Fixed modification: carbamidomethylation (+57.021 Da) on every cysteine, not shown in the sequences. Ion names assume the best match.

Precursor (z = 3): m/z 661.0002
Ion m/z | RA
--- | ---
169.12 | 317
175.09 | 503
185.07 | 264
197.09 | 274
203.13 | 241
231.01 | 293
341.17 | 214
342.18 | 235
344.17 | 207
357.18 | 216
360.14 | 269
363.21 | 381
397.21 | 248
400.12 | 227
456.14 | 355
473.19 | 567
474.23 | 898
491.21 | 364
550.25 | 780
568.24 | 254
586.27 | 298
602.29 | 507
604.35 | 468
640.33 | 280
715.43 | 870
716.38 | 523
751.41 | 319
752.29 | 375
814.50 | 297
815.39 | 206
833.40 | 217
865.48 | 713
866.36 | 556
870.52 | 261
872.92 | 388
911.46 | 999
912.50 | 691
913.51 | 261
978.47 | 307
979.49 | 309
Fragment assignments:
| m/z | ion |
|---|---|
| 175.09 | y1 +R |
| 363.21 | y3 +GM |
| 491.21 | y4 +Q |
| 604.35 | y5 +L |
| 751.41 | y6 +F |
| 865.48 | y7 +N |
| 978.47 | y8 +I |
| 231.01 | b2 +TE |
| 360.14 | b3 +E |
| 473.19 | b4 +I |
| 586.27 | b5 +I |
| 342.18 | b3-H2O |
| 568.24 | b5-H2O |
| 203.13 | a2 |
Match: TEEIICGSIINFLQGMR, almost certain, 99%
PTMs: only the fixed ones
Molecular formula: C85H141N23O27S2
Precursor mass error: -1.1 ppm
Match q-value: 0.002
Taxon: Trichodesmium erythraeum
Observed mass: 1979.979 Da

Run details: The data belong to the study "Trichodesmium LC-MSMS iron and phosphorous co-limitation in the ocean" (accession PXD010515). This one is from Trichodesmium erythraeum IMS101. Conditions of this sample: strain: IMS101. Protease for the digest: trypsin. Spectra were acquired on Orbitrap Fusion. Fragment masses are of low resolution, good to about 0.5 m/z.